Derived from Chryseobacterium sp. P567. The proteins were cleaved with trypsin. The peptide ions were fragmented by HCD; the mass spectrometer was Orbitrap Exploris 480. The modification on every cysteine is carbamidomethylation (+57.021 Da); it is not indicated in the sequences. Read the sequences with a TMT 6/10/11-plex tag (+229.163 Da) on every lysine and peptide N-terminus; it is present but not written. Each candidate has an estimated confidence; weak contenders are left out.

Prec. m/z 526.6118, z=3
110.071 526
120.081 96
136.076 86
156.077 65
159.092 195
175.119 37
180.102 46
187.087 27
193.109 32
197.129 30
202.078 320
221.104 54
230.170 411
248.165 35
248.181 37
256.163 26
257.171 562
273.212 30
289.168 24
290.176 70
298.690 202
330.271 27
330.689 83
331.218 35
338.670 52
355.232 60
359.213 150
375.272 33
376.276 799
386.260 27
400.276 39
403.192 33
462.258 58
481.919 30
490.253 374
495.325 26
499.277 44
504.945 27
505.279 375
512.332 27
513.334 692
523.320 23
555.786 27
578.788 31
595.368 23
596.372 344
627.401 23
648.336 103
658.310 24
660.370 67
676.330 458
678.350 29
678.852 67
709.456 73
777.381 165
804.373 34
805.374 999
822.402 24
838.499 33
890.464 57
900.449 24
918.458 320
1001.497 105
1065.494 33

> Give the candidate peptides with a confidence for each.
1. EMWELM[Oxidation]HK, 99%

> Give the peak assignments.
376.276 y1, 513.334 y2, 257.171 y2²⁺, 660.370 y3, 330.689 y3²⁺, 359.213 b1, 490.253 b2, 676.330 b3, 805.374 b4, 918.458 b5, 1065.494 b6, 495.325 y2-H2O, 596.372 y3-CH4SO, 298.690 y3-CH4SO²⁺, 709.456 y4-CH4SO, 838.499 y5-CH4SO, 900.449 b5-H2O, 1001.497 b6-CH4SO, 331.218 a1, 462.258 a2, 648.336 a3, 777.381 a4, 890.464 a5, 505.279 parent-CH4SO³⁺, 110.071 imm. H, 159.092 imm. W, 230.170 intact tag

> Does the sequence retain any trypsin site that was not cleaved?
Missed sites: 0.

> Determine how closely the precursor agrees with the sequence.
The deviation from the calculated m/z of 526.6122 is -0.7 ppm.